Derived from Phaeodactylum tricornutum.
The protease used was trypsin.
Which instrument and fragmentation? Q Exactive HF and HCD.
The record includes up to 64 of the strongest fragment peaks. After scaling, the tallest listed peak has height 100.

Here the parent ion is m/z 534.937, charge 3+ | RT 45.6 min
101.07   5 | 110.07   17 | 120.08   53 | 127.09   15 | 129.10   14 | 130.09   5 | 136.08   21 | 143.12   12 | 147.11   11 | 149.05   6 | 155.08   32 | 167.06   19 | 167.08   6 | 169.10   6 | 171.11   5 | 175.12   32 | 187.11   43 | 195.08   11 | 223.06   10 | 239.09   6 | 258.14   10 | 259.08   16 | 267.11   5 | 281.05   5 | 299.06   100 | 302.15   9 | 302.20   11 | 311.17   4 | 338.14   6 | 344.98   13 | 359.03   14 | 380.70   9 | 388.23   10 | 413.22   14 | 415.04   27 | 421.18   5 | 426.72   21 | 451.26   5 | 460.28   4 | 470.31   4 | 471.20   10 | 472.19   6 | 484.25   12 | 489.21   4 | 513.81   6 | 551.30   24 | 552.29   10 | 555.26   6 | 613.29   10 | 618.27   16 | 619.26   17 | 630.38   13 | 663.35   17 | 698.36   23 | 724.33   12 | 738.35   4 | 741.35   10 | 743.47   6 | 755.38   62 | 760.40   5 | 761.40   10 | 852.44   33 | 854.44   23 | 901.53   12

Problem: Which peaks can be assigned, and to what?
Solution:
| m/z | ion |
|---|---|
| 147.11 | y1 +K |
| 413.22 | y3 +HE |
| 484.25 | y4 +A |
| 613.29 | y5 +E |
| 741.35 | y6 +Q |
| 854.44 | y7 +L |
| 489.21 | b4 |
| 129.10 | y1-H2O |
| 130.09 | y1-NH3 |
| 258.14 | y2-H2O |
| 724.33 | y6-NH3 |
| 259.08 | b2-NH3 |
| 311.17 | b3-CH4SO |
| 471.20 | b4-H2O |
| 472.19 | b4-NH3 |
| 618.27 | b5-H2O |
| 619.26 | b5-NH3 |
| 101.07 | a1 |
| 338.14 | int EAH |
| 110.07 | immonium H |
| 120.08 | immonium F |

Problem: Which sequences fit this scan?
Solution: QM[+15.9949]VNFILQEAHEK (prob. 0.99)

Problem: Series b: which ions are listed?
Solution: b4.

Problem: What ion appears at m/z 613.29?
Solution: m/z 613.29 is assigned as y5, that is, the last 5 residues (EAHEK), charge 1+.

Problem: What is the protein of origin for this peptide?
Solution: Uncharacterized protein (PTTT1_LOCUS41997, A0A8J9STW6), residues 9 to 21.

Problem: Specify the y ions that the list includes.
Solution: y1, y3, y4, y5, y6 and y7.